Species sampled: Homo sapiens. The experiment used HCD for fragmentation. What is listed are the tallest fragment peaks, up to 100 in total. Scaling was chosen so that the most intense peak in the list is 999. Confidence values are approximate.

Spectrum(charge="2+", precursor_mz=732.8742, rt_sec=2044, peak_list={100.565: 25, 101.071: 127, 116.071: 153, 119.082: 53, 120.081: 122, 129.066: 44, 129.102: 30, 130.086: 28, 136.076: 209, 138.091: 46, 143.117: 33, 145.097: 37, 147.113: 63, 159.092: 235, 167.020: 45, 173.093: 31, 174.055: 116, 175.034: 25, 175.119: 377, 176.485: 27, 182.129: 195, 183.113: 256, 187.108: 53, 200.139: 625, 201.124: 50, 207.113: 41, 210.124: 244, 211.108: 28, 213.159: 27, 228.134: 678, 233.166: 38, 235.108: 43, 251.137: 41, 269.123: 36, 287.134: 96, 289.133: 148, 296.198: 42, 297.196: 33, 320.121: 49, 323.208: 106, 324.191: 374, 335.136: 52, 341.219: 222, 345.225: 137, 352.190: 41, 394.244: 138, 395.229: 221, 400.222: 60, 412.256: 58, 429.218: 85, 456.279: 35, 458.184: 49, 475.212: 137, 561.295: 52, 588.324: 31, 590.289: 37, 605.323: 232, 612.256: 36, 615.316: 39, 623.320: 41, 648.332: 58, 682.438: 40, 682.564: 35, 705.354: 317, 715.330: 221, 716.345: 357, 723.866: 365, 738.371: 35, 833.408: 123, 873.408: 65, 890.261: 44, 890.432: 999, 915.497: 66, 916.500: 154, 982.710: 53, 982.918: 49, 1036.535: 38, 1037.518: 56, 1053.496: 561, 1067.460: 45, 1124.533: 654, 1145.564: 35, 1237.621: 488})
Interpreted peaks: y1 +R at 175.119, y3 +GL at 345.225, y5 +SE at 561.295, y6 +S at 648.332, y7 +G at 705.354, y8 +Q at 833.408, y9 +G at 890.432, y10 +Y at 1053.496, y11 +A at 1124.533, y12 +I at 1237.621, b2 +QV at 228.134, b3 +I at 341.219, b4 +A at 412.256, y9-NH3 at 873.408, b2-H2O at 210.124, b2-NH3 at 211.108, b3-H2O at 323.208, b3-NH3 at 324.191, b4-H2O at 394.244, b4-NH3 at 395.229, b6-NH3 at 615.316, a1 at 101.071, a2 at 200.139, p-H2O 2+ at 723.866, int(AY-CO) at 207.113, int(VI) at 213.159, int(AY) at 235.108, imm(Y) at 136.076
Shortlist:
1) QVIAYGQGSSEGLR - 0.99
PTMs: none
Formula: C62H101N19O22
Theoretical neutral mass: 1463.7369 Da
Share of listed intensity explained: 64%